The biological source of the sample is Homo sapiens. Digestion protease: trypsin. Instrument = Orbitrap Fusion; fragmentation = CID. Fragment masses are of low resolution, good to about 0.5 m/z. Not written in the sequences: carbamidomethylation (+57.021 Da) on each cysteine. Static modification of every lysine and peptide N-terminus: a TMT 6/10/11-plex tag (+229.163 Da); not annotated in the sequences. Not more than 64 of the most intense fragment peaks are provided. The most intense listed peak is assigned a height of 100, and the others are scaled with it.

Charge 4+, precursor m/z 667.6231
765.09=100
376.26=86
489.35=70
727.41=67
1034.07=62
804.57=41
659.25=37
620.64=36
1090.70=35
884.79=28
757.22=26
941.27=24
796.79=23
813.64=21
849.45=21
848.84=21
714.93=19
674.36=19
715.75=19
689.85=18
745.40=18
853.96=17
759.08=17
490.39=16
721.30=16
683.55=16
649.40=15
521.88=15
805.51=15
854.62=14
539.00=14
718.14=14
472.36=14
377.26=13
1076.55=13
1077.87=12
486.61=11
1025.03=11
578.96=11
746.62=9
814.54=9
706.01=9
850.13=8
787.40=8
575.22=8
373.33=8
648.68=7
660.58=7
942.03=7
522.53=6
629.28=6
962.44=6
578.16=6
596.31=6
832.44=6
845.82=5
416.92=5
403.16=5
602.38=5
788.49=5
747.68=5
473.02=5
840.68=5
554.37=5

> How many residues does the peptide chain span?
Residue count: 21.

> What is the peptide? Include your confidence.
MTLVASEDYGDTLAAIQGLLK - almost certain, 99%

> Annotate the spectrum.
y1+ 376.26; y2+ 489.35; b5-H2O+ 727.41; b13-H2O++ 804.57; y4+ 659.25; b16++ 941.27; b13++ 813.64; b14++ 848.84; y12++ 714.93; b4+ 674.36; b5+ 745.40; y14++ 853.96; y2+ isotope 490.39; y8++ 521.88; y1+ isotope 377.26; b8+ 1076.55; y5+ 787.40; b3+ 575.22; y16++ 962.44; b6+ 832.44; y3+ 602.38; y5+ isotope 788.49

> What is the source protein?
Spectrin alpha chain, non-erythrocytic 1 (SPTAN1, Q13813), residues 1890 to 1910.